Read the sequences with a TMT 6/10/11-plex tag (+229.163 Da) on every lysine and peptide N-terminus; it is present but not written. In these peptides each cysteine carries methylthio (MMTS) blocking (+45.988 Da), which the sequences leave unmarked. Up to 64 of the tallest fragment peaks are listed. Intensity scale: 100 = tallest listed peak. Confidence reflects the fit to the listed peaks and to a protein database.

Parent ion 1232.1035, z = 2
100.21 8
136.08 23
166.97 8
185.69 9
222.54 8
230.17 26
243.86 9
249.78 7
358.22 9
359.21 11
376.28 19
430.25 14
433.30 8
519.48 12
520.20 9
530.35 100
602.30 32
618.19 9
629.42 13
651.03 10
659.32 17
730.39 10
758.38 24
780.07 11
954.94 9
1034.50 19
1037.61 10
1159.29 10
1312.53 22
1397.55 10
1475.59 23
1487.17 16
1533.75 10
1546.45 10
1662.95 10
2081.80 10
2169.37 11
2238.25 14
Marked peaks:
376.28  y1 +K
433.30  y2 +G
530.35  y3 +P
629.42  y4 +V
359.21  b1 +E
430.25  b2 +A
602.30  b4 +GD
659.32  b5 +G
758.38  b6 +V
1034.50  b8 +FE
1312.53  b10 +CE
1475.59  b11 +Y
730.39  a6
136.08  imm(Y)
230.17  intact tag
Possible sequences: {"EAGDGVFECEYYPVVPGK": "99%"}
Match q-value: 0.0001
Protein: Filamin C (FLNC, A0A5F9DNN5)
Protein positions: 430-447
Species: Oryctolagus cuniculus
Measured neutral mass: 2462.192 Da
Order taken from the database: G3-D4, F7-E8, C9-E10, Y12-V14

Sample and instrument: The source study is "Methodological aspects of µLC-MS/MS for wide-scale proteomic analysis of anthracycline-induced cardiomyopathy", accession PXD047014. The sample derives from Oryctolagus cuniculus. Experimental condition: strain: New Zealand White; material: left ventricular myocardium; tmt channels: daunorubicin-treated and saline control, 3 animals each. Proteins were digested with trypsin. Instrument = Q Exactive; fragmentation = HCD.